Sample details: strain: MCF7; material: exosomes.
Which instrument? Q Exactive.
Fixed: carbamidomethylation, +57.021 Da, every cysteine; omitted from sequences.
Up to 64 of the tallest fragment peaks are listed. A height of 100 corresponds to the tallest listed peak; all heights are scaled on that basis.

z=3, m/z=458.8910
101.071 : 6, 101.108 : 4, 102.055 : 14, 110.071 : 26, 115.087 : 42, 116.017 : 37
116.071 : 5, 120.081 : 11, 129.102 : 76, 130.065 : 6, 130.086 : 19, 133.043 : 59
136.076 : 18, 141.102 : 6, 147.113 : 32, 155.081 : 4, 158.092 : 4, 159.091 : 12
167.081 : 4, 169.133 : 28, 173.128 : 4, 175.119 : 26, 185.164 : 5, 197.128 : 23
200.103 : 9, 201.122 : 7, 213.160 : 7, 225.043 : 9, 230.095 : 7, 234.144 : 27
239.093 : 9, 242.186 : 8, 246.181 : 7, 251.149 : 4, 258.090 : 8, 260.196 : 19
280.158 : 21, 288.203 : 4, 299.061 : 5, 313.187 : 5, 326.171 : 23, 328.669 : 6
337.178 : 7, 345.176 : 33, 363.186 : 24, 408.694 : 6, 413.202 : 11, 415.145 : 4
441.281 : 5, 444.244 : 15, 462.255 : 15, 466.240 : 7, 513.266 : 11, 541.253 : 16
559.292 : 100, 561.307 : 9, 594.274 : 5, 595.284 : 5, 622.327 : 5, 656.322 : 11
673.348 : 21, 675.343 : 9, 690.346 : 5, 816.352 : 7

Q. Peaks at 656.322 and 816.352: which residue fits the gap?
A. A gap of 160.030 fits cysteine (C) with carbamidomethylation, residue mass 160.031.

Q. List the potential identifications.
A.
1. KLSDDPCPVESK: firm

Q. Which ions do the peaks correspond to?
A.
101.108: a1
102.055: imm E
129.102: y1-H2O
130.086: y1-NH3
133.043: imm C(cam)
147.113: y1
234.144: y2
242.186: b2
280.158: y5++
326.171: int PVE
328.669: b6++
345.176: y3-H2O
363.186: y3
413.202: int PVES
415.145: int SDDP
444.244: b4
462.255: y4
541.253: b5-H2O
656.322: b6
816.352: b7